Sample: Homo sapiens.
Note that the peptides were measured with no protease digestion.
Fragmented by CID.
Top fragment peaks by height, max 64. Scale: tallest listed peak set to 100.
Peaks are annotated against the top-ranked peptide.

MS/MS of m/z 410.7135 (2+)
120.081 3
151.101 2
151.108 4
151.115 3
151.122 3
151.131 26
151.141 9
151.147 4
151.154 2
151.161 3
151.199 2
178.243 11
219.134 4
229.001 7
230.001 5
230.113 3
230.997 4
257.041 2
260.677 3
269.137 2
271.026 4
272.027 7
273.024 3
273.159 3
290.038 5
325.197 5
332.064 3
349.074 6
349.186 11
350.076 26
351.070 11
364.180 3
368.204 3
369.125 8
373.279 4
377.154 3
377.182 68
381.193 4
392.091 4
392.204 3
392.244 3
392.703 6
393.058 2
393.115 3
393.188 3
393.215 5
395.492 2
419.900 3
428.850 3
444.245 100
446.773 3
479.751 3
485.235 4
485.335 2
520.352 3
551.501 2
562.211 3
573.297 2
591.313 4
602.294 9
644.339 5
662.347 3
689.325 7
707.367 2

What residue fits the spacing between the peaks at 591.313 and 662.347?
The peaks are 71.034 apart, matching alanine (A) with residue mass 71.037.

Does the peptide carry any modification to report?
No, none.

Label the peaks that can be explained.
| m/z | ion |
|---|---|
| 120.081 | immonium F |
| 219.134 | y2 |
| 230.113 | b3 |
| 349.186 | a4 |
| 377.182 | b4 |
| 444.245 | y5 |
| 573.297 | y6-H2O |
| 591.313 | y6 |
| 602.294 | b7 |
| 644.339 | y7-H2O |
| 662.347 | y7 |
| 689.325 | b8 |

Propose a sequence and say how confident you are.
#1 SAAFPGASL (99%)

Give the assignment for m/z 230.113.
m/z 230.113 = b3; the first 3 residues (SAA), charge 1+.

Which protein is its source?
DAZ-associated protein 2 (DAZAP2, Q15038), residues 62 to 70.

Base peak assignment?
m/z 444.245 corresponds to y5, i.e. the last 5 residues (PGASL), charge 1+.